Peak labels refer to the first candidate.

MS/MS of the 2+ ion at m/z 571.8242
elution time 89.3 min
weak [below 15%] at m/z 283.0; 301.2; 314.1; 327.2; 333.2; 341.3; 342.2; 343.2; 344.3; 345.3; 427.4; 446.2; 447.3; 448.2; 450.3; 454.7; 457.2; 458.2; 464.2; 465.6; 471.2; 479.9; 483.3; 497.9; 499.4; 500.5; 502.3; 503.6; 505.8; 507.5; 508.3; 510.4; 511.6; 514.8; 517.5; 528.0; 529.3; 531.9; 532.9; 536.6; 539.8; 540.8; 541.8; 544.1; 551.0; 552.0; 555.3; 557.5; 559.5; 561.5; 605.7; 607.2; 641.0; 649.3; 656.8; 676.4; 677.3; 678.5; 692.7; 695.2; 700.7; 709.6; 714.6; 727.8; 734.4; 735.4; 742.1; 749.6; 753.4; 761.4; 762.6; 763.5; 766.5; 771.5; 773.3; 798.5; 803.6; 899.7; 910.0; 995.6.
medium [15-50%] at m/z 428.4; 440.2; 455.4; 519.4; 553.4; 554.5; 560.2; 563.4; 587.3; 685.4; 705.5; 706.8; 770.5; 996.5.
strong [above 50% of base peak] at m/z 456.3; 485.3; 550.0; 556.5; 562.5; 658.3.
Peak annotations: [(485.3, "y4"), (556.5, "y5 +A"), (685.4, "y6 +E"), (343.2, "y6²⁺"), (798.5, "y7 +L"), (345.3, "b3 +[Carbamyl]-SIT"), (458.2, "b4 +L"), (587.3, "b5 +E"), (658.3, "b6 +A"), (996.5, "b9 +PIQ"), (995.6, "y9-NH3"), (327.2, "b3-H2O"), (440.2, "b4-H2O"), (562.5, "precursor-H2O²⁺"), (557.5, "y5 13C")]
Candidate: [Carbamyl]-SITLEAPIQK (confidence 0.85)
Molecular formula: C50H87N13O17
Calculated monoisotopic mass: 1141.6343 Da
Mass error: -0.4 ppm
Bonds covered: 5 of 9
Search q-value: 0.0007

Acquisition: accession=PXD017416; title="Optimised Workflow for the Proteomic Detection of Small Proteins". The sample comes from Bacillus subtilis subsp. subtilis str. 168. The proteins had been digested by trypsin. Precursors were fragmented using CID. MS2 resolution: low (0.5 m/z tolerance).